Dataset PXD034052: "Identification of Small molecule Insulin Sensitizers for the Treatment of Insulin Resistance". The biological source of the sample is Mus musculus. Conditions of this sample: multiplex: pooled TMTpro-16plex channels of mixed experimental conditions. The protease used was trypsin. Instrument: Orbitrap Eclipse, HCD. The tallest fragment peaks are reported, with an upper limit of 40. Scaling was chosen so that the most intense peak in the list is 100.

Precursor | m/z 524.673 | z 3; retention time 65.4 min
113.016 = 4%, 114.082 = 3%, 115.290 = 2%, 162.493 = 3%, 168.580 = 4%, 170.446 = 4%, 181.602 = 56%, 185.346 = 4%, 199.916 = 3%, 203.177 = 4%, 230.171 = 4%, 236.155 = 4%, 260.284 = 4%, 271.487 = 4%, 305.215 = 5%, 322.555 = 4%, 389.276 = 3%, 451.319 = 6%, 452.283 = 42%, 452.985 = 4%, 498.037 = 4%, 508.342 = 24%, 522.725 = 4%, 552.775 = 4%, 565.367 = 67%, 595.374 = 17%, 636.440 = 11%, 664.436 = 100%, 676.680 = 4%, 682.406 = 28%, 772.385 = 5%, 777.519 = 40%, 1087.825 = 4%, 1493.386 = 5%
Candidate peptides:
#1 (+304.21)-FLVLISSGK(+304.21): almost certain, 99%
Molecular formula: C62[13C]14H128N12[15N]4O18 | Calculated mass: 1570.9944 Da | Matched intensity: 70% | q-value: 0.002
Peaks accounted for: 451.319 [y1 +K(+304.21)]; 508.342 [y2 +G]; 595.374 [y3 +S]; 682.406 [y4 +S]; 452.283 [b1 +(+304.21)-F]; 565.367 [b2 +L]; 664.436 [b3 +V]; 777.519 [b4 +L]; 636.440 [a3]; 305.215 [intact tag]